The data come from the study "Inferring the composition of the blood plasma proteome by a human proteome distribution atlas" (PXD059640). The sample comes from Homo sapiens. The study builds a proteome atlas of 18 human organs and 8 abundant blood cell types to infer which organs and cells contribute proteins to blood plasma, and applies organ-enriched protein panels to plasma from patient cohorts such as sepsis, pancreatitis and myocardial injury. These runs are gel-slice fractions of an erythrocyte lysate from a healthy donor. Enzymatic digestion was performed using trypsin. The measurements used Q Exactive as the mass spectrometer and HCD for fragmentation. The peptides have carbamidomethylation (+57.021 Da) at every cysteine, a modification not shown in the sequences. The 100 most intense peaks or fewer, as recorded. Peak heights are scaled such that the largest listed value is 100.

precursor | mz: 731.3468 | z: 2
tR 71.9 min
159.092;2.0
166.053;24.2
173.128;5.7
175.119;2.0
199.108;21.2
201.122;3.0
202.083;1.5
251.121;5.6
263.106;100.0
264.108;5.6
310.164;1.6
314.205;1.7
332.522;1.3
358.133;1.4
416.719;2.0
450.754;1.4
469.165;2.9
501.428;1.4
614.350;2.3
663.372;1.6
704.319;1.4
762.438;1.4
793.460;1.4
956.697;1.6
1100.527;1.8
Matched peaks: 263.106 (y2), 166.053 (y1), 199.108 (y2-CH4SO), 173.128 (a2), 264.108 (y2 13C), 201.122 (b2), 614.350 (b6), 1100.527 (b11), 314.205 (b3), 202.083 (int. SN), 358.133 (int. GDNA)
Proposed peptides:
* SLLSNVEGDNAVPM(ox) (likely)
Observed mass: 1460.679 Da